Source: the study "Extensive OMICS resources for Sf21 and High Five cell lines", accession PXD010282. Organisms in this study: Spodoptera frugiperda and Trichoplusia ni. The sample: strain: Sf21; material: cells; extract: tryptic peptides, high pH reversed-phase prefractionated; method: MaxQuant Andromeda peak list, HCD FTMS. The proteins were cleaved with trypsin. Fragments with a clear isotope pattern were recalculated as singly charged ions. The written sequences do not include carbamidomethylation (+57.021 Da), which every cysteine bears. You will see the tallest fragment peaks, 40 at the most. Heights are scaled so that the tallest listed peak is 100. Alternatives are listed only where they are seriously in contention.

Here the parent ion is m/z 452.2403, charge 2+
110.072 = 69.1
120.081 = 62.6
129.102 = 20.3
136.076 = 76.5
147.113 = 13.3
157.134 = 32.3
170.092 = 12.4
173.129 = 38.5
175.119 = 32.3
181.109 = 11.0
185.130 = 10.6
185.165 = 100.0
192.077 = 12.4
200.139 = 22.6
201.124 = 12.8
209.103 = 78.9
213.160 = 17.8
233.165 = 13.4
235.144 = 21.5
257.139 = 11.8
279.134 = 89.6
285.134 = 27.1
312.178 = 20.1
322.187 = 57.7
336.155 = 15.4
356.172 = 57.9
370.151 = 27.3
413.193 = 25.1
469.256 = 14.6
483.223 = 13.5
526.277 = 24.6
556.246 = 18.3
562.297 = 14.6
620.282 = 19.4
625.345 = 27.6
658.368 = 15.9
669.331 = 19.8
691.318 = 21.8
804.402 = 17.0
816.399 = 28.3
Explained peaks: 110.07 = Imm-H | 120.08 = Imm-F | 136.08 = Imm-Y | 157.13 = internal LA-CO | 181.11 = internal AH-CO | 185.13 = internal LA | 185.17 = a2 | 209.10 = internal AH | 213.16 = b2 | 257.14 = internal HF-CO | 279.13 = y2 | 285.13 = internal HF | 322.19 = internal LAH | 336.16 = y3 | 356.17 = internal AHF | 413.19 = internal AHFG | 469.26 = internal LAHF | 483.22 = y4 | 620.28 = y5 | 625.35 = b6 | 691.32 = y6 | 804.40 = y7
Possible peptides:
* VLAHFGPY	99%
Mods: none; Calculated mass: 902.4650 Da; Precursor mass error: +1.1 ppm; Cleavages seen: 6 of 7; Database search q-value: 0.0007; Cleavage: one end was not made by the enzyme